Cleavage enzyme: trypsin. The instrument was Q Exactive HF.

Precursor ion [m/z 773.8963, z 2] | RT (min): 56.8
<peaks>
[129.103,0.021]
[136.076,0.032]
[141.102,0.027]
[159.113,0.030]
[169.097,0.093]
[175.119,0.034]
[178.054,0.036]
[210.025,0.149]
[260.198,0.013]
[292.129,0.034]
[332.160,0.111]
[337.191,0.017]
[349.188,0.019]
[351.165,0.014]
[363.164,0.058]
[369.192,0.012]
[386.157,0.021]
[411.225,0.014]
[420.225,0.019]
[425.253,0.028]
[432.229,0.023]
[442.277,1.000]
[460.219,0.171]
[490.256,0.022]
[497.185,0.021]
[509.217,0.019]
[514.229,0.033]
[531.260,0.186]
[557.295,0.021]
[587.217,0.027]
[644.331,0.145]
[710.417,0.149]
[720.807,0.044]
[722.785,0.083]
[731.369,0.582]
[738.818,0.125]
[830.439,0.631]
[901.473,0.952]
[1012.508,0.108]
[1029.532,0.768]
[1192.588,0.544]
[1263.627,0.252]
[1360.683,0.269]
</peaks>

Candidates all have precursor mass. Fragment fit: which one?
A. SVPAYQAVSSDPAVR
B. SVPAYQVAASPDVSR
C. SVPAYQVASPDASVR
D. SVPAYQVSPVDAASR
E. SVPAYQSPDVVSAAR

Answer: A
The number of matched b and y ions is 11 for A, 7 for B, 8 for C, 6 for D and 6 for E.

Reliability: almost certain, 99%
Fragment matches: 175.119 y1+ | 442.277 y4+ | 557.295 y5+ | 644.331 y6+ | 731.369 y7+ | 830.439 y8+ | 901.473 y9+ | 1029.532 y10+ | 1192.588 y11+ | 1263.627 y12+ | 1360.683 y13+ | 425.253 y4-NH3+ | 1012.508 y10-NH3+ | 169.097 b2-H2O+ | 337.191 b4-H2O+ | 159.113 a2+ | 292.129 internal-YQ | 332.160 internal-PAY | 363.164 internal-AYQ | 460.219 internal-PAYQ | 136.076 imm(Y)